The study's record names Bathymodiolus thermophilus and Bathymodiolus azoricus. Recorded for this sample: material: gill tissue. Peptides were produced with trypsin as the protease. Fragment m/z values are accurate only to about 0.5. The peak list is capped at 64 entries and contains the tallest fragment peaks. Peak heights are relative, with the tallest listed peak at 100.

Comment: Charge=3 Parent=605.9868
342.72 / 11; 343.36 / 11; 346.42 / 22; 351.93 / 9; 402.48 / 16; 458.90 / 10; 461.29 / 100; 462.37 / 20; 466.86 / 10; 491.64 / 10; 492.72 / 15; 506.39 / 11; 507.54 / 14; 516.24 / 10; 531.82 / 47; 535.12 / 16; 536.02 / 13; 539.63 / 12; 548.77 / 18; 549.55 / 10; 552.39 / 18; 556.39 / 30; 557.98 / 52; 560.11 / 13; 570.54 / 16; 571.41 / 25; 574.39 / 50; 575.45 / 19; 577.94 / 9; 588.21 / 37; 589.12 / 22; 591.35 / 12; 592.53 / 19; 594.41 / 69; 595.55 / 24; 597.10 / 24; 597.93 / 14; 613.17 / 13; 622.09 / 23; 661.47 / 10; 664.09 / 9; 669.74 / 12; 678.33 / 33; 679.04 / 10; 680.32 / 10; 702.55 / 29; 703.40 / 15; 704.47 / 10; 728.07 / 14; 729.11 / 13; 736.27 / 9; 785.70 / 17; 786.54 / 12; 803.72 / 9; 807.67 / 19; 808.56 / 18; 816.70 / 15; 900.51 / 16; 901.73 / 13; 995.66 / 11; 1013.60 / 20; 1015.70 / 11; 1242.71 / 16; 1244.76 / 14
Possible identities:
* LAGTDLTLDLTQIDNGR - confident, 99%
PTMs: none; Formula: C76H130N22O29; Calculated monoisotopic mass: 1814.9374 Da; Mass error: +0.6 ppm; Share of listed intensity explained: 46%; Backbone bonds with an ion: 9 of 16; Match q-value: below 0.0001
Ion assignments:
ion	m/z
y3	346.42
y4	461.29
y5	574.39
y6	702.55
y6(2+)	351.93
y7(2+)	402.48
y8(2+)	458.90
y15(2+)	816.70
b4	343.36
b6	571.41
b9	900.51
b10	1013.60
b11(2+)	557.98
b12	1242.71
b12(2+)	622.09
b13(2+)	678.33
b14(2+)	736.27
y5-H2O	556.39
b10-H2O	995.66
b10(2+) or y9-H2O(2+)	507.54
y4 iso1	462.37
y5 iso1	575.45
y6 iso1	703.40